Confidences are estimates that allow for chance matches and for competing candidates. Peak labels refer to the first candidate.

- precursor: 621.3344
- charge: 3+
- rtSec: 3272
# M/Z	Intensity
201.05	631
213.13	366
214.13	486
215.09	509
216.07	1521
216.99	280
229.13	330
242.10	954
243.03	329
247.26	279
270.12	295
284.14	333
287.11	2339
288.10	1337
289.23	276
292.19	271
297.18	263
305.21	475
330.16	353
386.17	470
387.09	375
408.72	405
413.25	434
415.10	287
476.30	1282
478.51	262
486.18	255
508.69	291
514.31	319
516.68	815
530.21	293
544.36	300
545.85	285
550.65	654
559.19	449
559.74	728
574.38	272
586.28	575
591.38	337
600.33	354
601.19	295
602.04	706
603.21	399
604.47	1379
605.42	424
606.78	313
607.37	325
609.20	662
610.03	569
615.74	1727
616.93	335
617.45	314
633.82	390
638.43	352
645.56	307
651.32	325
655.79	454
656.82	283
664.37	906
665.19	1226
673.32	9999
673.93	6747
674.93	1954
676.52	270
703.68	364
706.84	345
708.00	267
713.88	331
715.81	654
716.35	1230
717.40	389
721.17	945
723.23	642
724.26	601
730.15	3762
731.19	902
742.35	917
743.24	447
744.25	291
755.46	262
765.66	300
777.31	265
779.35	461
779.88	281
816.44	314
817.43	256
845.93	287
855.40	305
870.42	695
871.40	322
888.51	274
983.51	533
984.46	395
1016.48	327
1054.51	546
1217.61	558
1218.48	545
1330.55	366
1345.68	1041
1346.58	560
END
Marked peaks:
  305.21 y3+ +NTA
  292.19 b2+ +KY
  476.30 b4+ +AL
  604.47 b5+ +K
  816.44 b7+ +PD
  1016.48 b9+ +AE
  1345.68 b12+ +TLD
  673.32 b12++
  730.15 b13++ +I
  287.11 y3-H2O+
  664.37 b12-H2O++
  665.19 b12-NH3++
  721.17 b13-H2O++
  605.42 b5+ isotope
  1346.58 b12+ isotope
Likeliest peptide: KYALKPDAETLDIVNTA
Estimated probability: 99%
Competing matches: n/a
Formula: C83H136N20O28; Calculated monoisotopic mass: 1860.9833 Da; Backbone bonds with an ion: 8 of 16; Protein match: (thale cress) hypothetical protein (At3g17020, A0A384KJY5); Cleavage: one end was not made by the enzyme; Residues whose order the peaks leave open: K1-Y2, A3-L4, P6-D7, A8-E9, T10-D12, N15-A17

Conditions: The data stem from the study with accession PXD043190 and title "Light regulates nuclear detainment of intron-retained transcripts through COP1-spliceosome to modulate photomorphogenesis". Derived from Arabidopsis thaliana. The sample: genotype: DCS6 overexpression (YFP tag); treatment: immunoprecipitation bait DCS6 (YFP tag). The protein sample was treated with trypsin for digestion. Mass spectrometer: Orbitrap Fusion. Fragmentation method: HCD. Expect fragment mass errors of up to 0.5 m/z.